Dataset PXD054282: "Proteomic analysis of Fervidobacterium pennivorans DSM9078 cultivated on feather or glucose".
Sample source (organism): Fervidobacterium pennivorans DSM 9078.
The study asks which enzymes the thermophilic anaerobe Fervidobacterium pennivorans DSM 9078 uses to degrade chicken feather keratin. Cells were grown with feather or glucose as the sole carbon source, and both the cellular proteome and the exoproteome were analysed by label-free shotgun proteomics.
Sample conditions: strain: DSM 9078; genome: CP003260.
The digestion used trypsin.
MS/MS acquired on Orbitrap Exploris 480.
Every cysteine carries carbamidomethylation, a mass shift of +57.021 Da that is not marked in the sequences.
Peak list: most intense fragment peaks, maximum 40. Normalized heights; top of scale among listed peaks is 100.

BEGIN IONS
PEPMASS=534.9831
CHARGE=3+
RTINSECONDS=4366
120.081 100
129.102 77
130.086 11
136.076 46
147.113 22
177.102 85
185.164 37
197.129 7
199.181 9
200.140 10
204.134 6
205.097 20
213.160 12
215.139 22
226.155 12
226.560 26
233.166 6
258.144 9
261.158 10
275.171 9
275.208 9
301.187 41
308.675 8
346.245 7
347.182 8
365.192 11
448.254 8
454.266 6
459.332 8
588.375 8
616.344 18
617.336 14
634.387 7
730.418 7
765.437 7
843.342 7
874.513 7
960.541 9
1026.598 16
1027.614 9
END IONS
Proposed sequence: IVNIHPSLLPAFPGK
Confidence: secure
Formula: C77H123N19O18
Monoisotopic mass: 1601.9293 Da
Matched intensity: 50%
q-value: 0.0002
Protein match: Phosphoribosylglycinamide formyltransferase (purN, H9UES1)
Position in protein: 105-119
Residues the ladder does not order: I1-V2, N3-H5, P6-L8, P10-A11
Matched peaks: 147.113 = y1, 204.134 = y2, 301.187 = y3, 448.254 = y4, 616.344 = y6, 308.675 = y6 2+, 1026.598 = y10, 213.160 = b2, 874.513 = b8, 129.102 = y1-H2O, 130.086 = y1-NH3, 185.164 = a2, 365.192 = internal NIH, 120.081 = imm(F)